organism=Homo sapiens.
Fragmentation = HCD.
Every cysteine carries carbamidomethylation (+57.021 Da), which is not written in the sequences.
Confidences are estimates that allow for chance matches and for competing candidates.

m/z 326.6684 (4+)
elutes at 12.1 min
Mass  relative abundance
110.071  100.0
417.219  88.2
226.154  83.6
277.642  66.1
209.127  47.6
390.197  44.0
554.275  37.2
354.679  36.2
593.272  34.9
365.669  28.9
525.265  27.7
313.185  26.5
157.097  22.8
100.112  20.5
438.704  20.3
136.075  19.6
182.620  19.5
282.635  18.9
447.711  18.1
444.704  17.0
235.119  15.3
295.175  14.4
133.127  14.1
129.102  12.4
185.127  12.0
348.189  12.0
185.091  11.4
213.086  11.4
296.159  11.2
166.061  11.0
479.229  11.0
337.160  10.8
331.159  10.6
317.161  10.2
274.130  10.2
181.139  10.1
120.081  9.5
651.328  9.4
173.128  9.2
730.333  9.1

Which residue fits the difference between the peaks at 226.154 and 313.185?
Peak-to-peak difference 87.031; matches serine (S), residue mass 87.032.

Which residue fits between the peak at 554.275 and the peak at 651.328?
Gap 97.053: proline (P), residue mass 97.053.

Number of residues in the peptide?
Length: 13 residues.

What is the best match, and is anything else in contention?
KPSPDAGPHGQGR
Match confidence: secure, 99%

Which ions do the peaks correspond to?
* 110.071 = immonium H
* 157.097 = b3++
* 185.091 = int(PS)
* 209.127 = b2-NH3
* 213.086 = int(PD)
* 226.154 = b2
* 235.119 = int(PH)
* 277.642 = y5++
* 295.175 = b3-H2O
* 296.159 = b3-NH3
* 313.185 = b3
* 331.159 = y10+++
* 354.679 = y7++
* 390.197 = y8++
* 417.219 = y4
* 438.704 = y9-H2O++
* 447.711 = y9++
* 525.265 = b5
* 554.275 = y5
* 651.328 = y6

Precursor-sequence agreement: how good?
The calculated m/z is 326.6680, so the error is +1.2 ppm.